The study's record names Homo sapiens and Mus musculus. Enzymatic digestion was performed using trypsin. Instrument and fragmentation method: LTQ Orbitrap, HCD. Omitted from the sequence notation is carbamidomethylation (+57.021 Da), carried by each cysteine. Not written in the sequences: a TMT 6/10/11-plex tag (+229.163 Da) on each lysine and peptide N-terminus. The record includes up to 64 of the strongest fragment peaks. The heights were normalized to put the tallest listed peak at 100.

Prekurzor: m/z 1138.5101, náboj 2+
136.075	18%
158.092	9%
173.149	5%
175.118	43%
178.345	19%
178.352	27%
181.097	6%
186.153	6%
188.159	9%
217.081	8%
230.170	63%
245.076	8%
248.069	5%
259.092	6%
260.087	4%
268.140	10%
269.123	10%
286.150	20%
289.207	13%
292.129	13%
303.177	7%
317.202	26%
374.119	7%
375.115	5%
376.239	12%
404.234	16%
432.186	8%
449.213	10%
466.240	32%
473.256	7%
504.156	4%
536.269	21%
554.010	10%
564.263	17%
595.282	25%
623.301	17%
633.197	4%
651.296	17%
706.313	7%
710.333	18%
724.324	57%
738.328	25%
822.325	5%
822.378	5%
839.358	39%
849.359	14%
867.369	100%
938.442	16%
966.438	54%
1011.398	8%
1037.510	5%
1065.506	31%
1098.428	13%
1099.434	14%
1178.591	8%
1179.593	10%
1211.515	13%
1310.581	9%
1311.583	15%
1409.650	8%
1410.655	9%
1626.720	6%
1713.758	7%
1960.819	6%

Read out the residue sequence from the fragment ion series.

Precursor neutral mass is 2275.006 Da (m/z 1138.5101, charge state 2+).

Stepping through the y ions from the C-terminus, beginning from water plus a proton (19.018):
y1 175.118: +156.100 = R
y2 303.177: +128.059 = Q
y3 466.240: +163.063 = Y
y4 595.282: +129.042 = E
y5 724.324: +129.042 = E
y6 839.358: +115.034 = D
y8 1011.398: +172.040 = possibly D + G (order not shown)
y9 1098.428: +87.030 = S
y10 1211.515: +113.087 = L/I
y11 1310.581: +99.066 = V
y12 1409.650: +99.069 = V
What remains between the final y ion and the whole peptide (MH+)? 866.36 = a gap, left open

b series, N-terminal end first, starting from the mass of a proton (1.007):
b1 317.202: +316.195 = S with the terminal +229.16
b2 404.234: +87.032 = S
b3 564.263: +160.029 = C(+57.02)
b4 651.296: +87.033 = S
b5 738.328: +87.032 = S
b6 867.369: +129.041 = E
b7 966.438: +99.069 = V
b8 1065.506: +99.068 = V
b9 1178.591: +113.085 = L/I

Putting the steps together: SSCSSEVVLS(172.040 Da)DEEYQR. This is not a full sequence. L stands for leucine or isoleucine, which have the same mass.

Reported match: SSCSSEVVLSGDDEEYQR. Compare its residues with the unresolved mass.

GD weighs 172.048, for the gap of 172.040.
Whole peptide: calculated 2275.011 Da, measured 2275.006.

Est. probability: 99%
Peak labels: 867.369: b6 | 230.170: whole tag | 724.324: y5 | 966.438: b7 | 175.118: y1 | 839.358: y6 | 466.240: y3 | 1065.506: b8 | 317.202: b1 | 595.282: y4 | 738.328: b5 | 536.269: a3 | 286.150: y2-NH3 | 710.333: a5 | 136.075: immonium Y | 651.296: b4 | 623.301: a4 | 564.263: b3 | 938.442: a7 | 404.234: b2 | 1311.583: y11 isotope | 1099.434: y9 isotope | 849.359: b6-H2O | 1098.428: y9 | 1211.515: y10 | 292.129: internal-YQ | 289.207: a1 | 376.239: a2 | 449.213: y3-NH3 | 1179.593: b9 isotope | 1310.581: y11 | 1410.655: y12 isotope | 158.092: y1-NH3 | 245.076: internal-DE | 1011.398: y8 | 1178.591: b9 | 1409.650: y12 | 217.081: internal-SE | 374.119: internal-DEE | 303.177: y2 | 706.313: y5-H2O | 259.092: internal-EE | 1037.510: a8 | 375.115: internal-SGDD | 248.069: internal-SC | 822.325: y6-NH3 | 260.087: internal-SGD